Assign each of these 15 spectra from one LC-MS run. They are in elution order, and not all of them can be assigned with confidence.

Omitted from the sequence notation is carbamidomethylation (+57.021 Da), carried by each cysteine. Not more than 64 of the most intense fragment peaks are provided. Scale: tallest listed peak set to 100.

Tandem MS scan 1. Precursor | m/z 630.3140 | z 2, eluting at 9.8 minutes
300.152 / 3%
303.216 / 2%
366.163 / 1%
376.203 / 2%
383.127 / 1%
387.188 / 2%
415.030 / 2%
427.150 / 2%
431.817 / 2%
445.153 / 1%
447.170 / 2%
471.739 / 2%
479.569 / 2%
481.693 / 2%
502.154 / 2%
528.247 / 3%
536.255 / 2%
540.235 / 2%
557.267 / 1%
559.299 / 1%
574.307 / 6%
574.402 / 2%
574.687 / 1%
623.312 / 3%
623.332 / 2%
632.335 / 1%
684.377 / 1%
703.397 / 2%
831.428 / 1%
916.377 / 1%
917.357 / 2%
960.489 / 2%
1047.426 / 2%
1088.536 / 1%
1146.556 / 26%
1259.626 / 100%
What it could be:
1) LGEEEKGAAEAR [90%]
Cleavages seen: 3 of 11
Organism: Brucella abortus
Residues the ladder does not order: G2-E3, E5-R12
Marked peaks:
* 1259.63 = prec
* 1146.56 = y(11)
* 300.15 = b(3)
* 387.19 = internal EEK
* 536.26 = y(10)-H2O^2
* 471.74 = y(9)-H2O^2
* 540.24 = b(5)-H2O
* 960.49 = y(9)
* 445.15 = internal GEEE
* 557.27 = y(6)-NH3
* 684.38 = y(7)-H2O
* 831.43 = y(8)

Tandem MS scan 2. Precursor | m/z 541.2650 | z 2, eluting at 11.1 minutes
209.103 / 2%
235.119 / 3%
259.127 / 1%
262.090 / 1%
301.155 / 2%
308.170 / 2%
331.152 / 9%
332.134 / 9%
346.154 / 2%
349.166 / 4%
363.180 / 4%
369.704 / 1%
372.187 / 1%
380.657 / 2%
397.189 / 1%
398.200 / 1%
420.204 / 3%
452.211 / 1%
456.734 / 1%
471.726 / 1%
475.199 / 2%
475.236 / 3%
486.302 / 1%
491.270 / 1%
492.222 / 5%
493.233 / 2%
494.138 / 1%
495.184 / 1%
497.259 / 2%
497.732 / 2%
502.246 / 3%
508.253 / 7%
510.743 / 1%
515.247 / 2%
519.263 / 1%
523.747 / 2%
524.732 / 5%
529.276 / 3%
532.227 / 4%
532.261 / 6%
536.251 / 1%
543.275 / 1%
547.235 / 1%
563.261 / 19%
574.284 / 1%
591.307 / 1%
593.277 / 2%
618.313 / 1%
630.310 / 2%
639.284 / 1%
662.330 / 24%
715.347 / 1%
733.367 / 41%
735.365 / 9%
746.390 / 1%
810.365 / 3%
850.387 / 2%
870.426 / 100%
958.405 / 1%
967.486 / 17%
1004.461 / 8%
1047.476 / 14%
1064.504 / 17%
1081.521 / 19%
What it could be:
1) NPHAVAEMGR [99%]
Cleavages seen: 8 of 9
Organism: Brucella abortus
Residues the ladder does not order: G9-R10
Marked peaks:
* 870.43 = y(8)
* 733.37 = y(7)
* 662.33 = y(6)
* 1081.52 = prec
* 563.26 = y(5)
* 967.49 = y(9)
* 332.13 = b(3)-NH3
* 331.15 = b(3)-H2O
* 532.26 = prec-H2O^2
* 492.22 = y(4)
* 349.17 = b(3)
* 363.18 = y(3)
* 475.24 = y(9)-H2O^2
* 502.25 = b(5)-NH3
* 420.20 = b(4)
* 235.12 = internal PH
* 209.10 = internal HA
* 475.20 = y(4)-NH3
* 308.17 = internal HAV
* 346.15 = y(3)-NH3
* 850.39 = b(8)
* 491.27 = a(5)
* 519.26 = b(5)
* 715.35 = y(7)-H2O

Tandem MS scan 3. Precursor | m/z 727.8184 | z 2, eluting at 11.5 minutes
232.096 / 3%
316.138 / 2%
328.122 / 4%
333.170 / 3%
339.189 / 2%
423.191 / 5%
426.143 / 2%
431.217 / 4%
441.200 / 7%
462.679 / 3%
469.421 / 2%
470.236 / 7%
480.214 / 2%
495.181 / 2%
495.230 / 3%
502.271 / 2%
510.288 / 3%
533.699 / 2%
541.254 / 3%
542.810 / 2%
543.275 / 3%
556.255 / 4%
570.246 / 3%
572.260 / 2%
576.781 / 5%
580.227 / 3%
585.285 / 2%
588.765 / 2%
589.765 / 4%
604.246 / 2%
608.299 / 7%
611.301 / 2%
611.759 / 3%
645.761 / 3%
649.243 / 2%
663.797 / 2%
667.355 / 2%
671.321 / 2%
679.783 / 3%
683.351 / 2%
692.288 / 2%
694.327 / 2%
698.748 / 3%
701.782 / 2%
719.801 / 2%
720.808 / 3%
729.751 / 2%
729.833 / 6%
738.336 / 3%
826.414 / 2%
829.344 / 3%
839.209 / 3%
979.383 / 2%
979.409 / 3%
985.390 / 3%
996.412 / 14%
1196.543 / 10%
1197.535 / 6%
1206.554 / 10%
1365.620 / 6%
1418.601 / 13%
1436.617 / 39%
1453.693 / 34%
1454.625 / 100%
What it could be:
1) EESIEEMHHADK [90%]
Cleavages seen: 4 of 11
Organism: Brucella abortus
Residues the ladder does not order: S3-I4, M7-H8, H9-K12
Marked peaks:
* 1454.63 = prec
* 996.41 = y(8)
* 1196.54 = y(10)
* 470.24 = y(4)
* 441.20 = b(4)-H2O
* 589.77 = y(10)-H2O^2
* 738.34 = y(6)
* 645.76 = b(11)-H2O^2
* 570.25 = b(5)-H2O
* 985.39 = b(8)
* 979.38 = y(8)-NH3

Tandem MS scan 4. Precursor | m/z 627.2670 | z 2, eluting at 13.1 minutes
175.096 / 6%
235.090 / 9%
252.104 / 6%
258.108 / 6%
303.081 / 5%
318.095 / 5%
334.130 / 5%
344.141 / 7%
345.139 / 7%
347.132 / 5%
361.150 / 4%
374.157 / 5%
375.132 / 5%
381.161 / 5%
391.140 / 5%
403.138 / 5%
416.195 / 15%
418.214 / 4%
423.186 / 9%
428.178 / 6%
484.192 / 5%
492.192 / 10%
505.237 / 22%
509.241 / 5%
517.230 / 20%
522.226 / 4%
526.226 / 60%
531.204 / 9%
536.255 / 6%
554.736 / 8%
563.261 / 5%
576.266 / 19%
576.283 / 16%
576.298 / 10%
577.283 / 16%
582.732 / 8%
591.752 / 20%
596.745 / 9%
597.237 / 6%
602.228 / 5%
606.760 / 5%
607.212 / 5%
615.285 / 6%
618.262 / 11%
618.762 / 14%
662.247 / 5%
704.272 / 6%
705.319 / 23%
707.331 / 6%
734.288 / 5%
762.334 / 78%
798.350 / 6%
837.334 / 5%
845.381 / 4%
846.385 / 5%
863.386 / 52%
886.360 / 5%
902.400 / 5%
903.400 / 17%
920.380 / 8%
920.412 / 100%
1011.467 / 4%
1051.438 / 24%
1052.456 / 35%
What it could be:
1) AMMGTGEASGEGR [99%]
Cleavages seen: 8 of 12
Organism: Brucella abortus
Residues the ladder does not order: S9-R13
Marked peaks:
* 920.41 = y(10)
* 762.33 = y(8)
* 526.23 = y(11)^2
* 863.39 = y(9)
* 1051.44 = y(11)
* 705.32 = y(7)
* 505.24 = y(5)
* 517.23 = y(11)-H2O^2
* 591.75 = y(12)^2
* 576.27 = y(6)
* 618.76 = prec-NH3^2
* 618.26 = prec-H2O^2
* 492.19 = b(5)
* 531.20 = b(6)-H2O
* 423.19 = y(9)-H2O^2
* 582.73 = y(12)-H2O^2
* 345.14 = internal GTGE
* 258.11 = internal GEA
* 334.13 = b(3)
* 902.40 = y(10)-H2O
* 391.14 = b(4)
* 845.38 = y(9)-H2O

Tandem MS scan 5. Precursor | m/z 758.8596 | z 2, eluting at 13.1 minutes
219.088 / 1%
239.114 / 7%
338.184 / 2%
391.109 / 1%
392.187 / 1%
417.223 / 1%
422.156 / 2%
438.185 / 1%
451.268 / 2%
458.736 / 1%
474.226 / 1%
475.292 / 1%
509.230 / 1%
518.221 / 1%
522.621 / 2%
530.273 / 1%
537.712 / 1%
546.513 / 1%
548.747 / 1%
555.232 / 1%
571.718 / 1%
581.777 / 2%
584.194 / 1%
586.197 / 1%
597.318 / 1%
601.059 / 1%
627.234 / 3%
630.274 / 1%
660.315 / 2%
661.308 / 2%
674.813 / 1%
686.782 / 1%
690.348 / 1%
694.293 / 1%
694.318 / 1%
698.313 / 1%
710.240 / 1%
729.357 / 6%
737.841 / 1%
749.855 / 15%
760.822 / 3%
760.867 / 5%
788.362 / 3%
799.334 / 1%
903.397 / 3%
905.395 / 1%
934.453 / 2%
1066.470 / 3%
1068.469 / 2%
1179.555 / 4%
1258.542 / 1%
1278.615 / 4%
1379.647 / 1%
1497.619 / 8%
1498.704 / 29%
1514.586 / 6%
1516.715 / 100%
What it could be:
1) HTVLYDQENQNR [99%]
Cleavages seen: 8 of 11
Organism: Brucella abortus
Residues the ladder does not order: E8-N9, Q10-R12
Marked peaks:
* 1516.72 = prec
* 749.86 = prec-H2O^2
* 239.11 = b(2)
* 729.36 = b(6)
* 1278.62 = y(10)
* 1179.56 = y(9)
* 903.40 = y(7)
* 1066.47 = y(8)
* 788.36 = y(6)
* 451.27 = b(4)
* 338.18 = b(3)
* 660.32 = y(5)
* 417.22 = y(3)
* 690.35 = y(11)^2
* 392.19 = internal LYD
* 1379.65 = y(11)

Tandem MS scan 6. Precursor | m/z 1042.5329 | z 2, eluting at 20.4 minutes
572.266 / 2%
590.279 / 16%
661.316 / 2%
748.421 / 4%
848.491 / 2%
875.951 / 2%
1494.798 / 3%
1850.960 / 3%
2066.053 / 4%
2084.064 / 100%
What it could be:
1) KAIAEHVVSSATQTAPTGTSGA [60%]
2) something else [40%]
Marked peaks:
* 2084.06 = prec
* 590.28 = y(7)
* 1850.96 = b(19)
* 1494.80 = b(15)
* 572.27 = y(7)-H2O
* 848.49 = b(8)
* 661.32 = y(8)

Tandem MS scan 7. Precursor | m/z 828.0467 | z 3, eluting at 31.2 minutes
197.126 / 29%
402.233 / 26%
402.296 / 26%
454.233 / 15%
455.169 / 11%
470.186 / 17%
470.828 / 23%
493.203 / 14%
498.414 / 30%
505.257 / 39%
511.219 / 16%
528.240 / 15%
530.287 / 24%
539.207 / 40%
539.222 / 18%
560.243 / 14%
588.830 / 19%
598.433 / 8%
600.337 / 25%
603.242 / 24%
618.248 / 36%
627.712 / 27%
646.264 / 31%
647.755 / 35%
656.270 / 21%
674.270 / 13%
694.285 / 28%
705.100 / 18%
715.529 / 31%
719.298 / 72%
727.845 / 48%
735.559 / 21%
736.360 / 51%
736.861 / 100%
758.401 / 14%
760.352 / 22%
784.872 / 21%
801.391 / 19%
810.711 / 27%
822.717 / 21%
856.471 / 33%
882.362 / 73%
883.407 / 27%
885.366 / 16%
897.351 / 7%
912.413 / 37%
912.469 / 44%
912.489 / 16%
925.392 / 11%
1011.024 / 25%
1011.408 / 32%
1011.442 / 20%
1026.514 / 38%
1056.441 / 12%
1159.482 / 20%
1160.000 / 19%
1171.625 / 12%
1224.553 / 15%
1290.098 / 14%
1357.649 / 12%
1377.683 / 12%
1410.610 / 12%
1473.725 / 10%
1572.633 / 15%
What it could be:
1) TGNPDAYYEPNSFNGPVEQPSAK [90%]
Cleavages seen: 8 of 22
Organism: Brucella abortus
Residues the ladder does not order: T1-Y7, P10-F13, G15-P16, V17-E18, P20-K23
Marked peaks:
* 882.36 = b(8)
* 719.30 = b(7)
* 736.36 = y(14)^2
* 727.85 = y(14)-NH3^2
* 912.47 = y(9)
* 539.21 = b(6)-NH3
* 505.26 = y(10)-NH3^2
* 1026.51 = y(10)
* 1011.41 = b(9)
* 402.23 = y(4)
* 530.29 = y(5)
* 560.24 = internal PNSFN
* 758.40 = y(7)
* 1357.65 = y(13)-NH3

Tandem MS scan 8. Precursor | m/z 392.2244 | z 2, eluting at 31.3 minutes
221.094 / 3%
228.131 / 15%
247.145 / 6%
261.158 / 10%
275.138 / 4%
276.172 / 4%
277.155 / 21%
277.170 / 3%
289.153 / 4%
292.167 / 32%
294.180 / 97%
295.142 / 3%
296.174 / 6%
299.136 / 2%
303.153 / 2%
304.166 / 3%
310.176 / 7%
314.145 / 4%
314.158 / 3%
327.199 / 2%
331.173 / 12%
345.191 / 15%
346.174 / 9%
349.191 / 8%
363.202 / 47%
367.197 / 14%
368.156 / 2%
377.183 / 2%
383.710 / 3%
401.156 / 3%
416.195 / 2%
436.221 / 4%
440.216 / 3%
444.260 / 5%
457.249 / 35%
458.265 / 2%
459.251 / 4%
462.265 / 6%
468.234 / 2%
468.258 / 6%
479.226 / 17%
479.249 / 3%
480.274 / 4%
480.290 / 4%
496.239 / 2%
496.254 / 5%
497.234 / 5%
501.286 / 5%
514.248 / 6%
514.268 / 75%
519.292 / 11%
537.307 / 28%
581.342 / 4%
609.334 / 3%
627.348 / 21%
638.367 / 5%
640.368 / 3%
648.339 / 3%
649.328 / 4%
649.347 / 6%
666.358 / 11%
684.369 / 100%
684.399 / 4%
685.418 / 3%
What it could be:
1) VGIGYKF [99%]
Cleavages seen: 5 of 6
Organism: Brucella abortus
Residues the ladder does not order: K6-F7
Marked peaks:
* 684.37 = y(6)
* 294.18 = y(2)
* 514.27 = y(4)
* 457.25 = y(3)
* 292.17 = internal YK
* 627.35 = y(5)
* 277.16 = y(2)-NH3
* 497.23 = y(4)-NH3
* 496.25 = y(4)-H2O
* 276.17 = y(2)-H2O
* 383.71 = prec-NH3^2
* 440.22 = y(3)-NH3
* 327.20 = b(4)

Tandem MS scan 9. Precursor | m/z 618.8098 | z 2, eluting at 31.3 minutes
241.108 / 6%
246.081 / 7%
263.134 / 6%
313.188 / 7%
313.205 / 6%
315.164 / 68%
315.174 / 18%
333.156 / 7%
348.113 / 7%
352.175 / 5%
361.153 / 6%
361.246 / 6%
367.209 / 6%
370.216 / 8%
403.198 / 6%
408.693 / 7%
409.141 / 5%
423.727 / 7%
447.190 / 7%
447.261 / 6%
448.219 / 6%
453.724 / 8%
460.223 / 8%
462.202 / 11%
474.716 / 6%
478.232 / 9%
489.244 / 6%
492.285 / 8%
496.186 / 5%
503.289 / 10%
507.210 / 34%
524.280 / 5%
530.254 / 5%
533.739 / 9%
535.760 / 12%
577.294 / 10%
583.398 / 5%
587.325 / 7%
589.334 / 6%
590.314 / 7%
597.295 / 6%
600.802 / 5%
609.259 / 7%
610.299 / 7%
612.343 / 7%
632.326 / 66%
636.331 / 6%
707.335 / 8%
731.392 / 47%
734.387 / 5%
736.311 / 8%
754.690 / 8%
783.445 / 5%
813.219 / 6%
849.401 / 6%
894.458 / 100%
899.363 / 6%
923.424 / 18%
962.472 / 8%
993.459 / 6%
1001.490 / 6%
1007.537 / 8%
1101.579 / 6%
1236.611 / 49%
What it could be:
1) GDGIYVEDIAGK [90%]
Cleavages seen: 5 of 11
Organism: Brucella abortus
Residues the ladder does not order: G1-G3, D8-K12
Marked peaks:
* 894.46 = y(8)
* 632.33 = y(6)
* 1236.61 = prec
* 731.39 = y(7)
* 507.21 = internal YVED
* 503.29 = y(5)
* 1007.54 = y(9)
* 610.30 = prec-NH3^2
* 524.28 = y(10)-NH3^2

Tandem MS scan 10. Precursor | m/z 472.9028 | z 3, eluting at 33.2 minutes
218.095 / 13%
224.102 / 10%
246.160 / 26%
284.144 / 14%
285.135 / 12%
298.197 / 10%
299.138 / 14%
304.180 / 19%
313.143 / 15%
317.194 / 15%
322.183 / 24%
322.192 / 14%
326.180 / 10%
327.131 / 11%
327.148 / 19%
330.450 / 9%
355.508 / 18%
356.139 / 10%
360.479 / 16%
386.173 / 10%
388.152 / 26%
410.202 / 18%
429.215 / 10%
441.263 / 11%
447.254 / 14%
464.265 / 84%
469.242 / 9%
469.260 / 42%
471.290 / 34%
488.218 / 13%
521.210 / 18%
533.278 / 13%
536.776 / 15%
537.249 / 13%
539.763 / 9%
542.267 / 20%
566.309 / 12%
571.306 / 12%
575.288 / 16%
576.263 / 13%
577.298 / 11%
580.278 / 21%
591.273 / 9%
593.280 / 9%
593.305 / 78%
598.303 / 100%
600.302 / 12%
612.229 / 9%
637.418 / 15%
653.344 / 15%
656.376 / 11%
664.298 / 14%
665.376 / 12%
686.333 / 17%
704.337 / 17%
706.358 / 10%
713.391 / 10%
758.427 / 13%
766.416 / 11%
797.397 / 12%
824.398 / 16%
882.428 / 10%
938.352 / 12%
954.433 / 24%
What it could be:
1) ALHFEPEEFAAR [99%]
Cleavages seen: 7 of 11
Organism: Brucella abortus
Residues the ladder does not order: A1-H3, P6-E7, A11-R12
Marked peaks:
* 598.30 = b(5)
* 464.27 = y(4)
* 593.31 = y(5)
* 469.26 = b(4)
* 246.16 = y(2)
* 580.28 = b(5)-H2O
* 304.18 = b(3)-H2O
* 410.20 = y(7)^2
* 704.34 = y(6)-H2O
* 824.40 = b(7)
* 575.29 = y(5)-H2O
* 317.19 = y(3)
* 322.19 = b(3)
* 285.14 = internal HF
* 441.26 = a(4)

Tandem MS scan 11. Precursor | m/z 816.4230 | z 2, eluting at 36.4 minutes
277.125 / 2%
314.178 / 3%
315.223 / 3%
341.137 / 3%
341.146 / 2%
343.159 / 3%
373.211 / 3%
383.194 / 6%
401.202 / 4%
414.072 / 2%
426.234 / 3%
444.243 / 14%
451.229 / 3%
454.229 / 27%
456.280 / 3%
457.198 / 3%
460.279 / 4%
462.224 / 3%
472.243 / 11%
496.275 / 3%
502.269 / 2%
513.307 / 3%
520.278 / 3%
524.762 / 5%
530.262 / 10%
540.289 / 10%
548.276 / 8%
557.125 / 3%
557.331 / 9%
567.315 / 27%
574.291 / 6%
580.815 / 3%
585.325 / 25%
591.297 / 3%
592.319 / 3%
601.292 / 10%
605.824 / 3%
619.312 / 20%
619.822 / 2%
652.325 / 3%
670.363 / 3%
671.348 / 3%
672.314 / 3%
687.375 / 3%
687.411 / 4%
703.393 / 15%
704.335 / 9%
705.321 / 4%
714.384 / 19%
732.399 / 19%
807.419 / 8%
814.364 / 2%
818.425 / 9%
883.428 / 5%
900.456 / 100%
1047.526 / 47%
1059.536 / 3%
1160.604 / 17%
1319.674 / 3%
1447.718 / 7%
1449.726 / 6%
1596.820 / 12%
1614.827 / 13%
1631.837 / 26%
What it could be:
1) LAEGTLFPVNQTADR [90%]
Cleavages seen: 6 of 14
Organism: Brucella abortus
Residues the ladder does not order: L1-A2, E3-T5, P8-V9, N10-Q11, T12-R15
Marked peaks:
* 900.46 = y(8)
* 1047.53 = y(9)
* 567.32 = b(6)-H2O
* 454.23 = b(5)-H2O
* 1631.84 = prec
* 585.33 = b(6)
* 732.40 = b(7)
* 714.38 = b(7)-H2O
* 1160.60 = y(10)
* 472.24 = b(5)
* 704.34 = y(6)
* 557.33 = a(6)
* 807.42 = prec-H2O^2
* 1447.72 = y(13)
* 883.43 = y(8)-NH3
* 401.20 = internal EGTL
* 462.22 = y(4)
* 580.82 = y(10)^2

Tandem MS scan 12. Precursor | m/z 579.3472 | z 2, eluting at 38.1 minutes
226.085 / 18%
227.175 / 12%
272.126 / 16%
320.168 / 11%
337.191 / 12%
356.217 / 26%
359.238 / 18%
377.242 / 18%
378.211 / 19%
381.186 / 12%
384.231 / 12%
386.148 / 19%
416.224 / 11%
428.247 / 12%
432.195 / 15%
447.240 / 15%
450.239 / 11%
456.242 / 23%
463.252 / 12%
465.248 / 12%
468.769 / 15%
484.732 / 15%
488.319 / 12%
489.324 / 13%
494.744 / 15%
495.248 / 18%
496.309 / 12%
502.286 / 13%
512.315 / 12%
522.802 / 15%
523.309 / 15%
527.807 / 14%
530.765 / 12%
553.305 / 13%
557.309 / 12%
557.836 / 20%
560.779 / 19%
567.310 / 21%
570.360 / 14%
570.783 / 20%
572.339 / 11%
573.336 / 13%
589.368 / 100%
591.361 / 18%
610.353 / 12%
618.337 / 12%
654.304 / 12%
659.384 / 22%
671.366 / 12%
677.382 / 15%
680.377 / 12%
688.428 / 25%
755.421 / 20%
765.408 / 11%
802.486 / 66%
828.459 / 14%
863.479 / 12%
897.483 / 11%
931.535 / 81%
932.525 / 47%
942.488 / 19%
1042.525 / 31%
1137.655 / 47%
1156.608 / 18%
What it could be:
1) LLENVTLLSR [99%]
Cleavages seen: 6 of 9
Organism: Brucella abortus
Residues the ladder does not order: L7-R10
Marked peaks:
* 589.37 = y(5)
* 931.54 = y(8)
* 802.49 = y(7)
* 356.22 = b(3)
* 688.43 = y(6)
* 456.24 = internal LENV
* 522.80 = y(9)^2
* 488.32 = y(4)
* 227.18 = b(2)
* 428.25 = internal NVTL
* 572.34 = y(5)-NH3

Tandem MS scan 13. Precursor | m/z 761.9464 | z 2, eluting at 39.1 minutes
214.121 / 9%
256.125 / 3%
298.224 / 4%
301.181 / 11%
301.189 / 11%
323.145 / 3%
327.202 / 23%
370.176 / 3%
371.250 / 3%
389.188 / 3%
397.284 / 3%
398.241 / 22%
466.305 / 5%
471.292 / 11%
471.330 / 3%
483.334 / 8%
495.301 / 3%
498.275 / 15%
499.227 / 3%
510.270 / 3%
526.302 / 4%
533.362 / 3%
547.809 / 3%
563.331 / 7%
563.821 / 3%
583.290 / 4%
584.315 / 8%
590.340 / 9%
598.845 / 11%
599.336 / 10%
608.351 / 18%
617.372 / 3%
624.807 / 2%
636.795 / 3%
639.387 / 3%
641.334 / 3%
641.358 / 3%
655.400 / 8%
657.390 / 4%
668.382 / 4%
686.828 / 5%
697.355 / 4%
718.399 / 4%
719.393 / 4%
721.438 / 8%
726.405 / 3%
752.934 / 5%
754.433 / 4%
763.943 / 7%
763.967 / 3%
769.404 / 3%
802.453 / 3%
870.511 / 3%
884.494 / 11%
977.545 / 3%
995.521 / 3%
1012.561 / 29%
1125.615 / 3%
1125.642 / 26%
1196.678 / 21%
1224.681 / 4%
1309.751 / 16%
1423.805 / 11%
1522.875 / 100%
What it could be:
1) VNIALQYIHGIGPK [99%]
Cleavages seen: 10 of 13
Organism: Brucella abortus
Residues the ladder does not order: G10-I11, G12-K14
Marked peaks:
* 1522.88 = prec
* 1012.56 = y(9)
* 1125.64 = y(10)
* 327.20 = b(3)
* 398.24 = b(4)
* 1196.68 = y(11)
* 608.35 = y(6)
* 1309.75 = y(12)
* 498.28 = y(9)-NH3^2
* 598.85 = y(11)^2
* 301.19 = y(3)
* 1423.81 = y(13)
* 471.29 = y(5)
* 884.49 = y(8)
* 590.34 = y(11)-NH3^2
* 214.12 = b(2)
* 721.44 = y(7)
* 563.33 = y(10)^2
* 752.93 = prec-H2O^2
* 995.52 = y(9)-NH3
* 639.39 = b(6)
* 802.45 = b(7)

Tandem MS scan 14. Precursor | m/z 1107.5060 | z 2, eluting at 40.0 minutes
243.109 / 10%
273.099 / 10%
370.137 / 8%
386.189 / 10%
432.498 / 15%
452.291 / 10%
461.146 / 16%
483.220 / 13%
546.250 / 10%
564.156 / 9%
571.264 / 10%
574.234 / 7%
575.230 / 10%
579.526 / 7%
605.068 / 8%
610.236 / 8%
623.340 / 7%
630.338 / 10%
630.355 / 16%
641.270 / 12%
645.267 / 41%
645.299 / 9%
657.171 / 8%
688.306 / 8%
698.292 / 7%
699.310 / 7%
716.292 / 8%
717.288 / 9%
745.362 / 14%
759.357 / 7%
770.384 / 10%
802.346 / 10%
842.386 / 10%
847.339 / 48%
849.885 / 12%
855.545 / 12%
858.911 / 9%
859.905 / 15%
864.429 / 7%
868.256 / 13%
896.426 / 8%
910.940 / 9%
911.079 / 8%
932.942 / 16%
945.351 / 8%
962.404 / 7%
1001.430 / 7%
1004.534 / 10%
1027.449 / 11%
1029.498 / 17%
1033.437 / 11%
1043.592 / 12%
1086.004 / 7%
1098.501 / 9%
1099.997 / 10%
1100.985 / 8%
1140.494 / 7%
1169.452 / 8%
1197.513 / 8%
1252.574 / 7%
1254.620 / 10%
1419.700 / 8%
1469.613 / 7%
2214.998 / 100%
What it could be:
1) DGCQIAAMNGPAPWDSPDAIK [90%]
Cleavages seen: 7 of 20
Organism: Brucella abortus
Residues the ladder does not order: D1-Q4, N9-W14, S16-K21
Marked peaks:
* 847.34 = b(8)
* 645.27 = b(6)
* 461.15 = b(4)
* 932.94 = y(18)-NH3^2
* 745.36 = y(7)
* 630.34 = y(6)
* 1098.50 = prec-H2O^2
* 716.29 = b(7)
* 688.31 = a(7)
* 1169.45 = b(12)-NH3
* 698.29 = b(7)-H2O
* 574.23 = b(5)
* 1469.61 = b(14)

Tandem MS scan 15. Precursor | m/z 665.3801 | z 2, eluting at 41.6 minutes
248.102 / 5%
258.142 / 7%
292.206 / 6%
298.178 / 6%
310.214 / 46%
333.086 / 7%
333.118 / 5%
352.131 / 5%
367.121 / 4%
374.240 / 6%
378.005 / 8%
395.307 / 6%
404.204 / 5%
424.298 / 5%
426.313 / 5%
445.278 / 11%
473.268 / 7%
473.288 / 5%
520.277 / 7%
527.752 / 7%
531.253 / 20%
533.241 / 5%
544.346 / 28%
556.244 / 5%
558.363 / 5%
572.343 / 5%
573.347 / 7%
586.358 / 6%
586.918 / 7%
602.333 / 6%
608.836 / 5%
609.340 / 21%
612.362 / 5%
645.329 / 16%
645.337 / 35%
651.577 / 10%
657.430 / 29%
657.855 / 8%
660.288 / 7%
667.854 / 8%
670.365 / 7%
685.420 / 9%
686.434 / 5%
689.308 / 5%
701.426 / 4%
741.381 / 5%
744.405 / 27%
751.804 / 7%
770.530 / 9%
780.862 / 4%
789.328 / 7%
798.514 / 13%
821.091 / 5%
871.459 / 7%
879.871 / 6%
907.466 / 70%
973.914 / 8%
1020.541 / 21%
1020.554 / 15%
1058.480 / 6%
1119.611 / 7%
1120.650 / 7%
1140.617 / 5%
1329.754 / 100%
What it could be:
1) LPVIYVIENNR [99%]
Cleavages seen: 7 of 10
Organism: Brucella abortus
Residues the ladder does not order: E8-R11
Marked peaks:
* 1329.75 = prec
* 907.47 = y(7)
* 310.21 = b(3)
* 657.43 = a(6)
* 744.41 = y(6)
* 1020.54 = y(8)
* 645.33 = y(5)
* 798.51 = b(7)
* 685.42 = b(6)
* 1119.61 = y(9)
* 586.36 = b(5)
* 292.21 = b(3)-H2O
* 608.84 = y(10)^2
* 572.34 = internal PVIYV
* 558.36 = a(5)

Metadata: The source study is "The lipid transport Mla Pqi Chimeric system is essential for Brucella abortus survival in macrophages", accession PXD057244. The sample is from Brucella abortus. Sample details: material: cell lysate; extract: Strep-tag affinity pull-down of MpcA (MagStrep XT beads). Proteolysis: trypsin. Spectrometer: timsTOF Pro.